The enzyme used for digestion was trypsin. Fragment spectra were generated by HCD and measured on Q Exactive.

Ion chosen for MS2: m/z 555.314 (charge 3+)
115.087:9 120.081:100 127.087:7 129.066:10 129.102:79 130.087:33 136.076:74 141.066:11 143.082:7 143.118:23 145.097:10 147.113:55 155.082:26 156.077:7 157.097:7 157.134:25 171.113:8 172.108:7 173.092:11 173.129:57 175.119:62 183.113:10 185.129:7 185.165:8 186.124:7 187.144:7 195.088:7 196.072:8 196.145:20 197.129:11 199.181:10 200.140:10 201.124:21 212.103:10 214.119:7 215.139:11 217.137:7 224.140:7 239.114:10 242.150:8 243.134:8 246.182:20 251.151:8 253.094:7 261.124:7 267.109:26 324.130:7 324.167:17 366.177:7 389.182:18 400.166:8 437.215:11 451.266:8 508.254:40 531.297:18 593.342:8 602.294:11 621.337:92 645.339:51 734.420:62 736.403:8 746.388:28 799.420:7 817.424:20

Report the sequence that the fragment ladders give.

With a charge of 3+, the precursor at m/z 555.314 amounts to 1662.920 Da as a neutral molecule.

For the y series, read from the C-terminus and start from water plus a proton (19.018):
y1 147.113: +128.095 = K
y2 246.182: +99.069 = V
y 531.297: +285.115 = a gap, not read here
y 645.339: +114.042 = perhaps N, or G + G
y 746.388: +101.049 = T
y 817.424: +71.036 = A
The gap from the last y ion to the whole peptide (MH+) is 846.50, which corresponds to a gap, not read here

b ladder from the N-terminus, baseline proton = 1.007:
b2 267.109: +266.102 = possibly E + H (order not shown)
b3 324.130: +57.021 = G
b4 437.215: +113.085 = L/I
b5 508.254: +71.039 = A
b6 621.337: +113.083 = L/I
b7 734.420: +113.083 = L/I

Given the precursor mass, the b ion at 734.420 and the y ion at 817.424 break bonds that are 113.09 apart: L/I

Combined: [266.102 Da]GLALLLAT[114.042 Da][285.115 Da]VK. These steps give only the mass of each gap. L is written for L/I.

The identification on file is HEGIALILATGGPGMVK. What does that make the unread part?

266.102 Da is HE, whose residues add up to 266.102.
114.042 Da is GG, whose residues add up to 114.043.
285.115 Da is PGM, whose residues add up to 285.115.
Whole peptide: calculated 1662.913 Da, measured 1662.920.

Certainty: very high
Identified fragments: b6 621.337, y1-H2O 129.102, b7 734.420, y1 147.113, y7 645.339, b5 508.254, y1-NH3 130.087, y8 746.388, b2 267.109, y2 246.182, y9 817.424, y5 531.297, b4 437.215, int. GGP 212.103, a2 239.114, a6 593.342, int. GIA 242.150, y9-H2O 799.420, b3 324.130